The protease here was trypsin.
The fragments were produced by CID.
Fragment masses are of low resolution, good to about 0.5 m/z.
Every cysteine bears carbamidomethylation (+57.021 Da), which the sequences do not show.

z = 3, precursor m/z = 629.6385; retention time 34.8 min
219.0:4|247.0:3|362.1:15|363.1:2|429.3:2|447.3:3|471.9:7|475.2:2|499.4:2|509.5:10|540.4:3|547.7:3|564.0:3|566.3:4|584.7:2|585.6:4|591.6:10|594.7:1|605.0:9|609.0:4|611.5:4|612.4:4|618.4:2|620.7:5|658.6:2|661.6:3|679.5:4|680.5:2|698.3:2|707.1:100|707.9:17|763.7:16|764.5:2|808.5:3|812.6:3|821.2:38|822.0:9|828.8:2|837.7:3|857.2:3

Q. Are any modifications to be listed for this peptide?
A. No reportable modification.

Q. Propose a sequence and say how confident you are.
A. DMDIPVRHDEIYVER [confident]

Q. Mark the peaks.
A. 219.0: a2, 247.0: b2, 362.1: b3, 363.1: b3 13C, 475.2: b4, 509.5: y12+++, 540.4: b9++, 566.3: y4, 591.6: y14+++, 605.0: b10++, 609.0: y9++, 658.6: y10++, 679.5: y5, 680.5: y5 13C, 707.1: y11++, 763.7: y12++, 808.5: y6, 821.2: y13++

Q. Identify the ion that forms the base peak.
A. The ion at m/z 707.1 is y11++, corresponding to the last 11 residues (PVRHDEIYVER), charge 2+.

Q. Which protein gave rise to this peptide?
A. Stress response protein YsnF (ysnF, P94560), residues 178 to 192.